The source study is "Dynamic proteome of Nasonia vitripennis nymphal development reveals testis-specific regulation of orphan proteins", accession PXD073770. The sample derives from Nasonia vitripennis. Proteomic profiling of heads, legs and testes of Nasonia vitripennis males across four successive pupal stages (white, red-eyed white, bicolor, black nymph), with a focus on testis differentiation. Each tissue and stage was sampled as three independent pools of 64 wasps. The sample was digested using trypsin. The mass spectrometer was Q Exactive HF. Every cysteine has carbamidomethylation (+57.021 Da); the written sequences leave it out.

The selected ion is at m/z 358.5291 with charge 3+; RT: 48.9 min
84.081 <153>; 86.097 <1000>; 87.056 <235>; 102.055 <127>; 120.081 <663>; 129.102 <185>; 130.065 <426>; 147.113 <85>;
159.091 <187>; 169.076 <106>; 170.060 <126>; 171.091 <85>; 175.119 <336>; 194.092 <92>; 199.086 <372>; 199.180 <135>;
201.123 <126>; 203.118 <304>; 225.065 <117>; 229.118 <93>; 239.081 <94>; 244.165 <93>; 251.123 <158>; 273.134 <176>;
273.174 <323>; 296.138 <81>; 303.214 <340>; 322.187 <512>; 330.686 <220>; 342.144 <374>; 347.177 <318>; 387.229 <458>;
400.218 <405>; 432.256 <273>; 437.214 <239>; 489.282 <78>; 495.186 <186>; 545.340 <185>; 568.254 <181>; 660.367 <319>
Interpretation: NWLDLEKR
Chance of being right: 99%
Formula: C48H76N14O14
Theoretical neutral mass: 1072.5665 Da
Matched intensity: 46%
Measured neutral mass: 1072.565 Da
Peak identities:
- 84.081: immonium K-NH3
- 86.097: immonium L/I
- 87.056: a1
- 102.055: immonium E
- 159.091: immonium W
- 175.119: y1
- 201.123: int. LD-CO
- 229.118: int. LD
- 273.134: a2
- 273.174: y4++
- 303.214: y2
- 330.686: y5++
- 387.229: y6++
- 432.256: y3
- 545.340: y4
- 660.367: y5